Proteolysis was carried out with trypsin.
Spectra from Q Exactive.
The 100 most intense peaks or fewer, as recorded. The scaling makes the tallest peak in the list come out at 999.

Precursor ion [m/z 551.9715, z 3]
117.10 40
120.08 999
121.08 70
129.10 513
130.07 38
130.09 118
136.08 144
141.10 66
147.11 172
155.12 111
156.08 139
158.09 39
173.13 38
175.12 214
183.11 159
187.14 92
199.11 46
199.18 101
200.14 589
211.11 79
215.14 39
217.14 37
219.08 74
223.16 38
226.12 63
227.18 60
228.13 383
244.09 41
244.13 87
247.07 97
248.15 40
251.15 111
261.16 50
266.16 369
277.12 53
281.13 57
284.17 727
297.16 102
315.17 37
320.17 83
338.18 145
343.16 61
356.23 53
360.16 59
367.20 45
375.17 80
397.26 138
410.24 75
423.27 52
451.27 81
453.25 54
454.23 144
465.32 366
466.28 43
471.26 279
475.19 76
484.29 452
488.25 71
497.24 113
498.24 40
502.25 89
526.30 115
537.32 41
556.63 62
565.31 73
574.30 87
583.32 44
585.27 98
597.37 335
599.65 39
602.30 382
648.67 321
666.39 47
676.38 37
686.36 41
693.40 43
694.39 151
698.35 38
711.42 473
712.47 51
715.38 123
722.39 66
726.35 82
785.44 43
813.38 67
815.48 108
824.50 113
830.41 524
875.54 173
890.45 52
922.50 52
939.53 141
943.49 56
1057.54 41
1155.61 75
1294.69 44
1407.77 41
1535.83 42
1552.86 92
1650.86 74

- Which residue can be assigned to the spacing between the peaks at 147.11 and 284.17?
  The distance between the peaks is 137.06, which fits the residue mass of histidine (H), 137.06.

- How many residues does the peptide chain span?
  Residues: 14.

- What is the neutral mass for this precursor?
  Neutral mass = 3 × (m/z − 1.00728) = 1652.893 Da.

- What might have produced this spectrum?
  {"NLKDMIDINLSIHK": "secure"}

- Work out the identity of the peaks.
  284.17 y2, 200.14 a2, 830.41 b7, 129.10 y1-H2O, 711.42 y6, 484.29 y4, 228.13 b2, 602.30 b5, 266.16 y2-H2O, 597.37 y5, 471.26 b4, 147.11 y1, 694.39 y6-NH3, 338.18 internal SIH, 454.23 b4-NH3, 939.53 y8, 397.26 y3, 715.38 b6, 130.09 y1-NH3, 824.50 y7, 251.15 internal IH, 297.16 internal NLS-H2O, 585.27 b5-NH3, 247.07 internal DM, 244.13 internal KD, 574.30 a5, 320.17 internal SIH-H2O, 451.27 internal LSIH, 375.17 internal KDM, 211.11 b2-NH3, 475.19 internal DMID, 219.08 internal DM-CO, 488.25 internal LKDM, 813.38 b7-NH3, 343.16 internal DIN, 360.16 internal DMI, 943.49 b8, 453.25 b4-H2O, 356.23 b3, 922.50 y8-NH3, 583.32 y10-H2O 2+, 466.28 y4-H2O, 693.40 y6-H2O, 1057.54 b9, 223.16 internal IH-CO, 698.35 b6-NH3, 315.17 internal NLS

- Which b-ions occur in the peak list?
  b2, b3, b4, b5, b6, b7, b8 and b9.

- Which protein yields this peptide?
  High molecular weight rhoptry protein 2 (RhopH2, C0H571), residues 882 to 895.

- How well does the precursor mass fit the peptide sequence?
  The calculated m/z is 551.9713, so the error is +0.4 ppm.

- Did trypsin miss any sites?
  It contains 1, located after K3.